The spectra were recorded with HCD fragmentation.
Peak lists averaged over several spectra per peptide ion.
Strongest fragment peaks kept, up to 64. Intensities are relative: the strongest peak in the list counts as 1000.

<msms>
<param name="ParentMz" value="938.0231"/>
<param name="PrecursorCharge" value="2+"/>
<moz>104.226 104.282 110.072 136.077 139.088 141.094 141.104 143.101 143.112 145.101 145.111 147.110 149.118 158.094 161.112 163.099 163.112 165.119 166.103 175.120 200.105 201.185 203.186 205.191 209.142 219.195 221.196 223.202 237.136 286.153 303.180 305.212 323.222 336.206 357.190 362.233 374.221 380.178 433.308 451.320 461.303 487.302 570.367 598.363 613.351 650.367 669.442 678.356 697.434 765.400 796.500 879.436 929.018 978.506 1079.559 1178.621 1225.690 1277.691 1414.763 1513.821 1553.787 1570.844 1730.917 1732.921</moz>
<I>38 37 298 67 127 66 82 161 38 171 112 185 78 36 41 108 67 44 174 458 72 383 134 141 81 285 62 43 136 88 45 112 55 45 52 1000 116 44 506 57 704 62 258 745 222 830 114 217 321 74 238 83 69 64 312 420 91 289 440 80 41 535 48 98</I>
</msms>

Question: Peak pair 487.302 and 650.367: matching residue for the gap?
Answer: For a gap of 163.065, the match is tyrosine (Y), with residue mass 163.063.

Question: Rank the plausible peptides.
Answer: [+304.2054]-GVHVVTVNDYLAQR
Conf.: almost certain, 99%

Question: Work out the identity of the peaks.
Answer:
- 362.233: b1
- 650.367: y5
- 598.363: b3
- 461.303: b2
- 433.308: a2
- 175.120: y1
- 1414.763: y12
- 1178.621: y10
- 697.434: b4
- 1079.559: y9
- 110.072: imm(H)
- 1277.691: y11
- 570.367: a3
- 796.500: b5
- 613.351: b9²⁺
- 237.136: int(VH)
- 374.221: y3
- 669.442: a4
- 305.212: intact tag
- 1225.690: b9
- 286.153: y2-NH3
- 879.436: y7
- 209.142: int(VH-CO)
- 1513.821: y13
- 765.400: y6
- 200.105: int(AQ)
- 929.018: precursor-H2O²⁺
- 136.077: imm(Y)
- 978.506: y8
- 487.302: y4
- 357.190: y3-NH3
- 336.206: int(VHV)
- 303.180: y2
- 158.094: y1-NH3

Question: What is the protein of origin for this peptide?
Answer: Protein translocase subunit SecA (secA, P10408), residues 125 to 138.

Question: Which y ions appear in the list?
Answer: y1, y2, y3, y4, y5, y6, y7, y8, y9, y10, y11, y12 and y13.

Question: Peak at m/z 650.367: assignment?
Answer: At m/z 650.367 the ion is y5, which denotes the last 5 residues (YLAQR), charge 1+.

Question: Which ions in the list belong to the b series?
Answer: b1, b2, b3, b4, b5 and b9.